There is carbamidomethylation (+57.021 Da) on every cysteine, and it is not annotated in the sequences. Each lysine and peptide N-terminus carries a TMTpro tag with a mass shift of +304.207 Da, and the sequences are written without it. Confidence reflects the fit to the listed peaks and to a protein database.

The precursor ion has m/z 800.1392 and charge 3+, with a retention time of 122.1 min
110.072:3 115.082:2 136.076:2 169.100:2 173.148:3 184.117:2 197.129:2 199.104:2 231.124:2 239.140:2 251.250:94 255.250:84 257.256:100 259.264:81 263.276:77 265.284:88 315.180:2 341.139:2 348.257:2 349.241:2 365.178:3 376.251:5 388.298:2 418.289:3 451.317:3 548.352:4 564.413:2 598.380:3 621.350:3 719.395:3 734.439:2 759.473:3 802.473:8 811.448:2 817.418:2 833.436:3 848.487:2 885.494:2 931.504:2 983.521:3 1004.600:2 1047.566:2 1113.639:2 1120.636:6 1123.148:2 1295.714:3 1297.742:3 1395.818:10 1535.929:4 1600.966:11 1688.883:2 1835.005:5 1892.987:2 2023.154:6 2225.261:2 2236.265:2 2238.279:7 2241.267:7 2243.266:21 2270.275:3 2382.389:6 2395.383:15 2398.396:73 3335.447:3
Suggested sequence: APELTDELKNDLK (prob. 90%)
Modifications: only the fixed ones
Calculated monoisotopic mass: 2397.3937 Da
Mass error: +0.9 ppm
Cleavages seen: 4 of 12
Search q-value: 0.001
From protein: Deoxynucleotidyltransferase terminal-interacting protein 2 (Dnttip2, G3IG95)
Position in protein: 652-664
Protein's organism: Cricetulus griseus
Measured neutral mass: 2397.396 Da
Residues whose order the peaks leave open: P2-D6, E7-D11
Peak identities: a1 = 348.257, b1 = 376.251, y1 = 451.317, b6 = 931.504, b11 = 1835.005, y12 = 2023.154, parent = 2398.396

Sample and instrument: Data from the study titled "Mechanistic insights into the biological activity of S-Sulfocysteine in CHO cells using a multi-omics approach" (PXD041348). Material from Cricetulus griseus was analysed. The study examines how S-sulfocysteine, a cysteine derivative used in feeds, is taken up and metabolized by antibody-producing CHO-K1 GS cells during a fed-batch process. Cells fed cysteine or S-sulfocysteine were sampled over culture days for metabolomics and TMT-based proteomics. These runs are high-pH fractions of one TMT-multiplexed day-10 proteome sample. Proteolysis was carried out with trypsin. The instrument was timsTOF Pro.